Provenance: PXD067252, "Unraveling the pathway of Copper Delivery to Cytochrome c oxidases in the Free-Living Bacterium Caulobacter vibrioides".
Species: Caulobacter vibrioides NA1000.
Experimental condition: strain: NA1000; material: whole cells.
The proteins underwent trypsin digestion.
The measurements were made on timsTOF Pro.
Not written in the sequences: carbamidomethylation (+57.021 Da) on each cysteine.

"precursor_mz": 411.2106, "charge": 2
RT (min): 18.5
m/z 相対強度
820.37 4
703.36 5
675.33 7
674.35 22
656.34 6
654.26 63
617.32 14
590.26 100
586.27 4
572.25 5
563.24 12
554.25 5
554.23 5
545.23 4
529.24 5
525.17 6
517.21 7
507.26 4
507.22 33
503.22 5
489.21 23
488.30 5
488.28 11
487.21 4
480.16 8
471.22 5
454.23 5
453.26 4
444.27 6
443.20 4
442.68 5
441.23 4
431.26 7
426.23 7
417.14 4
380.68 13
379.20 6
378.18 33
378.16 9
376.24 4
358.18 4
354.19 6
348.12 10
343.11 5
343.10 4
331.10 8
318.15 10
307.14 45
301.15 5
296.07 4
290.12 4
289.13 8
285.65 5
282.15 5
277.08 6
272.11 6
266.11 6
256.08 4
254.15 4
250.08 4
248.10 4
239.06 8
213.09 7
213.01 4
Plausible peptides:
#1 FGEGGNLK (0.90)
Modified residues: none | Calculated monoisotopic mass: 820.4079 Da | Error: -1.5 ppm | Share of listed intensity explained: 9% | Cleavages seen: 4 of 7 | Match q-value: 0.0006 | Protein match: TonB-dependent receptor (CCNA_00451, A0A0H3C3S0) | Species: Caulobacter vibrioides | Measured neutral mass: 820.407 Da
Peak labels:
m/z 674.35: y7
m/z 617.32: y6
m/z 488.28: y5
m/z 431.26: y4
m/z 656.34: y7-H2O